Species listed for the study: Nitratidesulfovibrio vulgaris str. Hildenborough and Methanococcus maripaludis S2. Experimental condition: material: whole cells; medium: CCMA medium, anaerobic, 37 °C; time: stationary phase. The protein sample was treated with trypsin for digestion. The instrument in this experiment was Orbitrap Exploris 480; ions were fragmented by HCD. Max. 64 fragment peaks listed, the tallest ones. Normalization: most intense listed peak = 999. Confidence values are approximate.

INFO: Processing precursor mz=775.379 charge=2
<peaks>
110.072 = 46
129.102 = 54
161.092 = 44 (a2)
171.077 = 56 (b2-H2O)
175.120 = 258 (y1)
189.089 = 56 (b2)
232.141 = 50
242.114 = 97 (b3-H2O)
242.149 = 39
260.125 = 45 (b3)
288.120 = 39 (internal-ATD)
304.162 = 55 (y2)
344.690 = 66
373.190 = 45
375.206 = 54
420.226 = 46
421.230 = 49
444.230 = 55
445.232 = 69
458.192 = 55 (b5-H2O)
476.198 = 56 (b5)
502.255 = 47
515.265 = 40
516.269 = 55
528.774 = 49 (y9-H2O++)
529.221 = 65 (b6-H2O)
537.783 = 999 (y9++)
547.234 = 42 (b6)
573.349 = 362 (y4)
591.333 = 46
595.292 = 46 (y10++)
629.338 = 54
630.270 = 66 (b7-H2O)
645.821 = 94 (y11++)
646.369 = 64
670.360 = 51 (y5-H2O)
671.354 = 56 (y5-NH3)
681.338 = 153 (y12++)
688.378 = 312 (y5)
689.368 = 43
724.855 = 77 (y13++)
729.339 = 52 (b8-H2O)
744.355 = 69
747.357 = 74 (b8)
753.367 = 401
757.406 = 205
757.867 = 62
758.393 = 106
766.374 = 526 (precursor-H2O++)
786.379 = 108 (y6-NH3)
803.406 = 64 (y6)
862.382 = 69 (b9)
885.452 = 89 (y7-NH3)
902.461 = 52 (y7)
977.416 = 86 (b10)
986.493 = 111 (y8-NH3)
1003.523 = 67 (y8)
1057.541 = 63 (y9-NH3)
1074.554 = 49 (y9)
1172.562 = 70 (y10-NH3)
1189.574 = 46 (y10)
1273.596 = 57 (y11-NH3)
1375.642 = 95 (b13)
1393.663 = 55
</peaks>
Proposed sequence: TSATDATVDDLRER (prob. 99%)
Molecular formula: C61H104N20O27
Monoisotopic mass: 1548.7380 Da
Matched intensity: 73%
Backbone bonds with an ion: 12 of 13
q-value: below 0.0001
Protein match: TPR domain protein (DVU_2070, Q72AC7)
Location: 59-72
Taxon: Nitratidesulfovibrio vulgaris
Residues whose order the peaks leave open: L11-R12